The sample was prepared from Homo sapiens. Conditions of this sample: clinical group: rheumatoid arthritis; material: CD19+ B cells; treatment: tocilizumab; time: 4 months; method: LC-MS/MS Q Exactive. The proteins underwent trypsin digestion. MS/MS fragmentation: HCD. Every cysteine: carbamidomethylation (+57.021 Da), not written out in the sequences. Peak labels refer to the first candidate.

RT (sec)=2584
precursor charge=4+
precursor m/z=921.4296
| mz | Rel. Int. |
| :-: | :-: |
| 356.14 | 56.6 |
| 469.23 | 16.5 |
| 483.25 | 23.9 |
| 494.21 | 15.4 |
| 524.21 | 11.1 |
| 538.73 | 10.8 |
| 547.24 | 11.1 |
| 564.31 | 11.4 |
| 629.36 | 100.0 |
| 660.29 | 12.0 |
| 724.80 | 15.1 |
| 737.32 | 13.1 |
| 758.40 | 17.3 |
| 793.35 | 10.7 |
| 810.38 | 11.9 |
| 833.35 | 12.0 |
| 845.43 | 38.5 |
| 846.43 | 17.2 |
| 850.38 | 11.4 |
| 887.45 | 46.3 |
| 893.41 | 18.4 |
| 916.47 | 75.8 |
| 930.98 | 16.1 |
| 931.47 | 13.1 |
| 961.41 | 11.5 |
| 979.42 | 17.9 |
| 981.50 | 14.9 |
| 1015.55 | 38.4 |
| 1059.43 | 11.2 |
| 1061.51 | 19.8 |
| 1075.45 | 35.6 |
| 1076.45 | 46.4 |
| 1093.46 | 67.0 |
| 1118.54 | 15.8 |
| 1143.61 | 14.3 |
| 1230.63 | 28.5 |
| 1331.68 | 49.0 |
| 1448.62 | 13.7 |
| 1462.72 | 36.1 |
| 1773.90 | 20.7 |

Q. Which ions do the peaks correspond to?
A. 629.36 (y6), 916.47 (y9), 1093.46 (b9), 356.14 (internal-PEE), 1331.68 (y13), 1076.45 (b9-NH3), 887.45 (y17++), 845.43 (y8), 1015.55 (y10), 1462.72 (y14), 1075.45 (b9-H2O), 1230.63 (y12), 483.25 (internal-PGEAK), 1773.90 (y17), 1061.51 (y20++), 979.42 (b8), 758.40 (y7), 469.23 (internal-PEEL), 930.98 (y18++), 494.21 (internal-HNQN), 724.80 (b12++), 981.50 (y19++), 1143.61 (y11), 737.32 (b6), 660.29 (b11++), 833.35 (b7-H2O), 961.41 (b8-H2O), 547.24 (b9++), 538.73 (b9-NH3++)

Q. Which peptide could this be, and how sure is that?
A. ENENIHNQNPEELCTSPTLMTSQVASEPGEAKK
Certainty: 0.99